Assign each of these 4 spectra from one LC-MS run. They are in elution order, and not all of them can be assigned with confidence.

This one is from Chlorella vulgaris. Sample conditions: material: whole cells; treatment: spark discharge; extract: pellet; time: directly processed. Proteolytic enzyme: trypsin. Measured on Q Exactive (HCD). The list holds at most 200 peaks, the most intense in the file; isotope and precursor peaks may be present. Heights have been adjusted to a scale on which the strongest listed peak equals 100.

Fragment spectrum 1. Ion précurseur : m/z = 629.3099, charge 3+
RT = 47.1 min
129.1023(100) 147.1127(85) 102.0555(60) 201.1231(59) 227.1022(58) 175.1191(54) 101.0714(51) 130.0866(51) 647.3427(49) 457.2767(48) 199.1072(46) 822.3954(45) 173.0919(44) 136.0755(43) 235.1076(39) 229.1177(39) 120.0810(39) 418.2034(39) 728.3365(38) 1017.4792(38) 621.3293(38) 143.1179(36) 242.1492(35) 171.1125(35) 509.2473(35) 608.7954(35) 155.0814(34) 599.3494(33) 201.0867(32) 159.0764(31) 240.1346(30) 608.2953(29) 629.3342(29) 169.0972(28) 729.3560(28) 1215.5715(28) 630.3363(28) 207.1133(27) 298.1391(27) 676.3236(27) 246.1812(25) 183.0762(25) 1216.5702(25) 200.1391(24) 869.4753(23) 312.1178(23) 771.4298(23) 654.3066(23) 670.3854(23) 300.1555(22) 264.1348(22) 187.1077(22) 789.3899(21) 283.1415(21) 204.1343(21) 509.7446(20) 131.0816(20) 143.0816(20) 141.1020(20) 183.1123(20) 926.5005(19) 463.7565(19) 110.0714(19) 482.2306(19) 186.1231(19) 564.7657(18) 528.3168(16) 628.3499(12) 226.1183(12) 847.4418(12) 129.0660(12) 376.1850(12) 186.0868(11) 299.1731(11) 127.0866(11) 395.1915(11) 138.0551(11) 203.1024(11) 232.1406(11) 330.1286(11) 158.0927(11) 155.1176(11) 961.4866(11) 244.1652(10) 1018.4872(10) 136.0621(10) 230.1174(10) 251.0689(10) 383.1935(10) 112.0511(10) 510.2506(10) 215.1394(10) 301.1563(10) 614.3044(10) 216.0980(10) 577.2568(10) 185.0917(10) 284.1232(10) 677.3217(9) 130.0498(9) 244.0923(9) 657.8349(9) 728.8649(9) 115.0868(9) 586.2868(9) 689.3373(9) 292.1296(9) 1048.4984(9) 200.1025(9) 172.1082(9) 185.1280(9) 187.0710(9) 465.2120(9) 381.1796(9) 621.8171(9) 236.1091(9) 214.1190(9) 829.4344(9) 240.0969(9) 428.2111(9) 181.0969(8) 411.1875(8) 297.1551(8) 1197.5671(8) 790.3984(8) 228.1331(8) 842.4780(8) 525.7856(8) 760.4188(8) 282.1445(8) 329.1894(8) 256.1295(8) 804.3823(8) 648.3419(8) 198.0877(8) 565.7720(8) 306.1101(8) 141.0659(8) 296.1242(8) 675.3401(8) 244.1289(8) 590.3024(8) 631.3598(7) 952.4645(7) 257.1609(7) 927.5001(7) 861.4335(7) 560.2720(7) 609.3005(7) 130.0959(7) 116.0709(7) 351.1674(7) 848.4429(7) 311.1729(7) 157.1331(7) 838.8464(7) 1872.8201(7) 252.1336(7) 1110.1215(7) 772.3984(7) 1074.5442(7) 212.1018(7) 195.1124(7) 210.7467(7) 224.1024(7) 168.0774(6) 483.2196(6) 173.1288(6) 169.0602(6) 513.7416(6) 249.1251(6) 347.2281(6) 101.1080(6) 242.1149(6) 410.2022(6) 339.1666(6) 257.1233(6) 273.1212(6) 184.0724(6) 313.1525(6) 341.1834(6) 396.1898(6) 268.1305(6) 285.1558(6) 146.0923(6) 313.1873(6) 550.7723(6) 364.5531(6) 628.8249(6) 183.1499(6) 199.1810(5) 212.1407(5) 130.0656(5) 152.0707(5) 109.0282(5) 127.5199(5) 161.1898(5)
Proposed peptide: EAEVAAVPTPSKEEAGDGK picked at isotope +1, probability 0.99
Molecular formula: C79H129N21O32 | Theoretical neutral mass: 1883.9113 Da | Intensity explained: 28% | Protein match: Eukaryotic translation initiation factor 4B (D9Q98_006271, A0A9D4Z167) | Organism: Chlorella vulgaris
Marked peaks: 147.1127 y(1) +K, 204.1343 y(2) +G, 376.1850 y(4) +GD, 1017.4792 y(10), 509.2473 y(10)(2+), 1215.5715 y(12) +PT, 608.2953 y(12)(2+), 657.8349 y(13)(2+) +V, 728.8649 y(15)(2+) +AA, 201.0867 b(2) +EA, 330.1286 b(3) +E, 129.1023 y(1)-H2O, 130.0866 y(1)-NH3, 186.1231 y(2)-H2O, 187.1077 y(2)-NH3, 550.7723 y(11)-H2O(2+), 1197.5671 y(12)-H2O, 183.0762 b(2)-H2O, 312.1178 b(3)-H2O, 411.1875 b(4)-H2O, 482.2306 b(5)-H2O, 102.0555 a(1), 173.0919 a(2), 242.1492 VAA internal, 244.0923 AGD internal, 282.1445 AEV-H2O internal, 300.1555 AEV internal, 313.1873 PSK internal, 383.1935 PTPS internal, 101.1080 K immonium, 301.1563 AEV internal+i, 509.7446 y(10)(2+)+i, 510.2506 y(10)(2+)+2i, 608.7954 y(12)(2+)+i, 609.3005 y(12)(2+)+2i, 1018.4872 y(10)+i, 1216.5702 y(12)+i

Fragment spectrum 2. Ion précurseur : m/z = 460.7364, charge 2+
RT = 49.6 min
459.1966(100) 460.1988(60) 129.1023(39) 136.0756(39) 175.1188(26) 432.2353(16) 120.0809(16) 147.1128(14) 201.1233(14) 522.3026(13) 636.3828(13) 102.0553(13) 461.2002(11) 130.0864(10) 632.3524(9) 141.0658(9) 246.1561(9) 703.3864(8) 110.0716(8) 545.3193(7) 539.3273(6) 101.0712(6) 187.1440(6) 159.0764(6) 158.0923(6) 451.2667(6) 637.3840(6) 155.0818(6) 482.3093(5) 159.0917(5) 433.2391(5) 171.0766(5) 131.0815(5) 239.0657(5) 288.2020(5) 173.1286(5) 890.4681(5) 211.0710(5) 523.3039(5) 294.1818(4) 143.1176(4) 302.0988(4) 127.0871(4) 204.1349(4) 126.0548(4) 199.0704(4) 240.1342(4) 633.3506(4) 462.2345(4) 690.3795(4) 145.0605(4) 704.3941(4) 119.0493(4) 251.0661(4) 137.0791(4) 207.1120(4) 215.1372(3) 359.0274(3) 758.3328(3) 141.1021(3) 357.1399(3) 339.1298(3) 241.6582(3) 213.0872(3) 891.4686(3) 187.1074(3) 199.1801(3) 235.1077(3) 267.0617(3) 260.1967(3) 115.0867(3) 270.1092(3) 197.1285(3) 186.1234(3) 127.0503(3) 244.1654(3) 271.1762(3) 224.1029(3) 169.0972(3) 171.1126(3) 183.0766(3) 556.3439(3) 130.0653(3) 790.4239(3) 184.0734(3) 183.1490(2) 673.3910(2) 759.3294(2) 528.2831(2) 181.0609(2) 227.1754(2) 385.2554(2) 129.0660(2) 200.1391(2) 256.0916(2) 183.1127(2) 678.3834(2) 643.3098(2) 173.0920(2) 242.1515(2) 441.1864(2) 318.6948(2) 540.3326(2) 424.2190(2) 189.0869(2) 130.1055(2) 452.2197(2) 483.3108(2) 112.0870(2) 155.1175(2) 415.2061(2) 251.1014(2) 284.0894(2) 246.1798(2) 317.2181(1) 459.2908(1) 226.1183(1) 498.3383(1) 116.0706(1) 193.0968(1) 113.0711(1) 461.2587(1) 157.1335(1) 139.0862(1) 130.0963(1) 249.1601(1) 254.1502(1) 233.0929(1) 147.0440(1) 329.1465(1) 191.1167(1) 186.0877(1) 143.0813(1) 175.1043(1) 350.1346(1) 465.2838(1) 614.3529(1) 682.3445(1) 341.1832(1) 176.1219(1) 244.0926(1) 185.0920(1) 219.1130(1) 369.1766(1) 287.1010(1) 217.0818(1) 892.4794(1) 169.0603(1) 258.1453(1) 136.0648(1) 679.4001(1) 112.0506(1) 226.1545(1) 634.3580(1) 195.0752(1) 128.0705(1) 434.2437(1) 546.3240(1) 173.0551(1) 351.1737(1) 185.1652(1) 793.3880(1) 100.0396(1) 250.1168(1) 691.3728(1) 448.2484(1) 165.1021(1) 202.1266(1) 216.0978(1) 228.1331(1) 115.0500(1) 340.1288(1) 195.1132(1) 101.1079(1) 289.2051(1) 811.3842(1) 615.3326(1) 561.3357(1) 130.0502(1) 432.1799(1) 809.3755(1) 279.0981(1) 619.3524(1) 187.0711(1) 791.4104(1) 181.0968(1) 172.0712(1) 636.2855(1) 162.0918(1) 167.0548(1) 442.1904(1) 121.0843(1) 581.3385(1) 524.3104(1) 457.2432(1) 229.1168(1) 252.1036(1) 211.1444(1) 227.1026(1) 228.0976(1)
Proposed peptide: ESASLWAR picked at isotope +1, probability 0.99
Molecular formula: C40H62N12O13 | Theoretical neutral mass: 918.4559 Da | Intensity explained: 16% | Protein match: Photosystem II protein D1 (psbA, P56318) | Organism: Chlorella vulgaris
Marked peaks: 175.1188 y(1) +R, 246.1561 y(2) +A, 432.2353 y(3) +W, 545.3193 y(4) +L, 632.3524 y(5) +S, 703.3864 y(6) +A, 790.4239 y(7) +S, 217.0818 b(2) +ES, 158.0923 y(1)-NH3, 415.2061 y(3)-NH3, 199.0704 b(2)-H2O, 270.1092 b(3)-H2O, 357.1399 b(4)-H2O, 102.0553 a(1), 189.0869 a(2), 112.0870 R-NH3 immonium, 159.0917 W immonium, 176.1219 y(1)+i, 433.2391 y(3)+i, 434.2437 y(3)+2i, 546.3240 y(4)+i, 633.3506 y(5)+i, 634.3580 y(5)+2i, 704.3941 y(6)+i

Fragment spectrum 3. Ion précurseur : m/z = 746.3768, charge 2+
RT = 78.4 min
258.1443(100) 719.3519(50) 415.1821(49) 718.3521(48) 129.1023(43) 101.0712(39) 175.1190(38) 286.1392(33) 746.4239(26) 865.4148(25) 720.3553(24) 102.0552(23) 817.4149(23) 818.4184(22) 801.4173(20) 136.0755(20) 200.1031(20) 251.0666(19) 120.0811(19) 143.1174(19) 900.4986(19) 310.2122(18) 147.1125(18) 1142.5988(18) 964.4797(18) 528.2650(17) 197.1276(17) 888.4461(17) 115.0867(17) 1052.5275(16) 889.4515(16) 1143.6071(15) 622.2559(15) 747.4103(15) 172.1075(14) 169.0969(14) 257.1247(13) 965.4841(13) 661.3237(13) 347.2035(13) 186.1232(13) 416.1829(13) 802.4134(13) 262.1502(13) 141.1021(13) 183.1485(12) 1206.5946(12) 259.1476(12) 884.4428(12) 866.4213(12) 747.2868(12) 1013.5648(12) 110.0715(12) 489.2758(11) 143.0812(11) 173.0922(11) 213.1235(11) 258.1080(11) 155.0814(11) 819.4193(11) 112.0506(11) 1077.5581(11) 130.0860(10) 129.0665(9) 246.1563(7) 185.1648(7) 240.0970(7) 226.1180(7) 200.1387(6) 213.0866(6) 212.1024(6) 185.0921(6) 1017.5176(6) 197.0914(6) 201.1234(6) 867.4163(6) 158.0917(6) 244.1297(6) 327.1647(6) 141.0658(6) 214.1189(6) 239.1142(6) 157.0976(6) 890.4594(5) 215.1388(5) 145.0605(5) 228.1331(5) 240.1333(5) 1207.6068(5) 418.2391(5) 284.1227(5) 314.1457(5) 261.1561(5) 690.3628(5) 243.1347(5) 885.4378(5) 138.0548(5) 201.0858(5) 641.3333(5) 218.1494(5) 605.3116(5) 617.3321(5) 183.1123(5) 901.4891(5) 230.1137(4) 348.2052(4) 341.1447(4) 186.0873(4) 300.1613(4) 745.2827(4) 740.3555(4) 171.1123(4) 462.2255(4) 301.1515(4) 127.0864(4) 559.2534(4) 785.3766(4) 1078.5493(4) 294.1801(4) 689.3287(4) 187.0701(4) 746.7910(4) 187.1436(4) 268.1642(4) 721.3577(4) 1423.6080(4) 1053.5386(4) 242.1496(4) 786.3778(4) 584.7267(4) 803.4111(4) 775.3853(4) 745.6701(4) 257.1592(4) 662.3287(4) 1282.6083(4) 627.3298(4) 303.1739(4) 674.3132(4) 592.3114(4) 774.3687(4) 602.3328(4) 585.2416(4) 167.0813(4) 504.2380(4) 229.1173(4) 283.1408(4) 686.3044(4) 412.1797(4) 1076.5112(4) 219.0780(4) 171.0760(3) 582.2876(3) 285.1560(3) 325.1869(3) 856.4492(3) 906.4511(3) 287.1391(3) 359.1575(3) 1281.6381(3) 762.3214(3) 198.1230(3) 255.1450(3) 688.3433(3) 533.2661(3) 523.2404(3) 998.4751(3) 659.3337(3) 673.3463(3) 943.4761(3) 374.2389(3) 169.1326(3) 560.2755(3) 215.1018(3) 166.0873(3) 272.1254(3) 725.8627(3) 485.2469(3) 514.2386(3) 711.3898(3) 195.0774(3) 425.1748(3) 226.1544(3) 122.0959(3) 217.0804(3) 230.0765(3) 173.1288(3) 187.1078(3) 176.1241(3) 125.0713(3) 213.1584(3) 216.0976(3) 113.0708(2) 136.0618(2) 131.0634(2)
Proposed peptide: [Carbamidomethyl]-DIELVM[Oxidation]TQAGVSR, probability 0.70
Marked peaks: 175.1190 y(1) +R, 262.1502 y(2) +S, 418.2391 y(4) +GV, 489.2758 y(5) +A, 617.3321 y(6) +Q, 865.4148 y(8) +M[Oxidation]T, 964.4797 y(9) +V, 1077.5581 y(10) +L, 1206.5946 y(11) +E, 286.1392 b(2) +[Carbamidomethyl]-DI, 415.1821 b(3) +E, 528.2650 b(4) +L, 627.3298 b(5) +V, 774.3687 b(6) +M[Oxidation], 158.0917 y(1)-NH3, 300.1613 y(6)-H2O(2+), 801.4173 y(8)-CH4SO, 1013.5648 y(10)-CH4SO, 145.0605 a(1), 258.1443 a(2), 226.1180 GVS-H2O internal, 228.1331 AGV internal, 244.1297 GVS internal, 257.1247 QAG internal, 283.1408 TQA-H2O internal, 301.1515 TQA internal, 101.0712 Q immonium, 102.0552 E immonium, 176.1241 y(1)+i, 259.1476 a(2)+i, 416.1829 b(3)+i, 802.4134 y(8)-CH4SO+i, 803.4111 y(8)-CH4SO+2i, 866.4213 y(8)+i, 965.4841 y(9)+i, 1207.6068 y(11)+i

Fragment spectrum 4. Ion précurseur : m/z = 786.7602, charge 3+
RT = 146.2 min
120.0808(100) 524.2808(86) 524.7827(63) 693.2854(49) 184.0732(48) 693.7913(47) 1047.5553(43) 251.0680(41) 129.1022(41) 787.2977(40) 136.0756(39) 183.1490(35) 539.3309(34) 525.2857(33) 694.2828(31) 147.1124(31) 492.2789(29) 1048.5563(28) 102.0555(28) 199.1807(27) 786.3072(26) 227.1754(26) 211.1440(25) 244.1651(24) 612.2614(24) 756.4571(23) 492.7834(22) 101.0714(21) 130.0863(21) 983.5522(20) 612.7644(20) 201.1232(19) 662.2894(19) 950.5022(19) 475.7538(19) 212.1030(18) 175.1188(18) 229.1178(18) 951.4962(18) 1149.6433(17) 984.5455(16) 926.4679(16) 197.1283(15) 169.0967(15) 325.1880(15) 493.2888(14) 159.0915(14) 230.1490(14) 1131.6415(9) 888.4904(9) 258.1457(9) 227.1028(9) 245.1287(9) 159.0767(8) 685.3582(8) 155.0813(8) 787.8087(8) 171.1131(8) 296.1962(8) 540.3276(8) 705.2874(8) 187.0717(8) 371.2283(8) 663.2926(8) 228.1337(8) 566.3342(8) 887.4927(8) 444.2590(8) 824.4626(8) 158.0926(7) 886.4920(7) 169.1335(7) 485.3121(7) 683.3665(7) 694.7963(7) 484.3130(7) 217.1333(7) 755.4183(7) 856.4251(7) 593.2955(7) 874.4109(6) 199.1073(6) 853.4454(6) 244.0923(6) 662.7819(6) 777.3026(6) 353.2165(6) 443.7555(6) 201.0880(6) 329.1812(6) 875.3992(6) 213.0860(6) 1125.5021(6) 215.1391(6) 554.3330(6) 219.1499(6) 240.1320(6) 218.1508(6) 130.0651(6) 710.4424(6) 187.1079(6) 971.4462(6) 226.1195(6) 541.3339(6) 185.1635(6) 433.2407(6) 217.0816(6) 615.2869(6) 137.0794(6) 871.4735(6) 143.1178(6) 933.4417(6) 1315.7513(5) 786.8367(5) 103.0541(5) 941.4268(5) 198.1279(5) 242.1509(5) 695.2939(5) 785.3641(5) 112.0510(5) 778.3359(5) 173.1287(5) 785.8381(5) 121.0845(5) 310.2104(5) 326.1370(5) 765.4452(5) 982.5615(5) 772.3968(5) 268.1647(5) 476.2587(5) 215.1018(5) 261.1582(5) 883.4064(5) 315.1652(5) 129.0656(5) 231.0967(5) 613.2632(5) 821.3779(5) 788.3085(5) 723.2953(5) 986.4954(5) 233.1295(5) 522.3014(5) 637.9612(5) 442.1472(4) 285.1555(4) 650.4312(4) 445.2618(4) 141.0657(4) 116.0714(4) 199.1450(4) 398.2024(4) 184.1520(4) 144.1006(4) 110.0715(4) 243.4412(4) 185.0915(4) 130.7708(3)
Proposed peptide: IISLGIGDTTEPIPPFIVEAM[Oxidation]K picked at isotope +1, probability 0.90
Molecular formula: C108H177N23O33S | Theoretical neutral mass: 2356.2600 Da | Intensity explained: 37% | Protein match: Aminotransferase class I/classII large domain-containing protein (D9Q98_008372, A0A9D4TGF4) | Organism: Chlorella vulgaris
Marked peaks: 147.1124 y(1) +K, 593.2955 y(5), 853.4454 y(7) +FI, 950.5022 y(8) +P, 475.7538 y(8)(2+), 1047.5553 y(9) +P, 524.2808 y(9)(2+), 227.1754 b(2) +II, 484.3130 b(5) +SLG, 129.1022 y(1)-H2O, 130.0863 y(1)-NH3, 230.1490 y(2)-CH4SO, 443.7555 y(8)-CH4SO(2+), 983.5522 y(9)-CH4SO, 492.2789 y(9)-CH4SO(2+), 685.3582 y(12)-NH3(2+), 296.1962 b(3)-H2O, 199.1807 a(2), 228.1337 GIG internal, 240.1320 SLG-H2O internal, 258.1457 SLG internal, 371.2283 ISLG internal, 554.3330 PPFIV internal, 102.0555 E immonium, 120.0808 F immonium, 121.0845 F immonium+i, 444.2590 y(8)-CH4SO(2+)+i, 476.2587 y(8)(2+)+i, 492.7834 y(9)-CH4SO(2+)+i, 493.2888 y(9)-CH4SO(2+)+2i, 524.7827 y(9)(2+)+i, 525.2857 y(9)(2+)+2i, 1048.5563 y(9)+i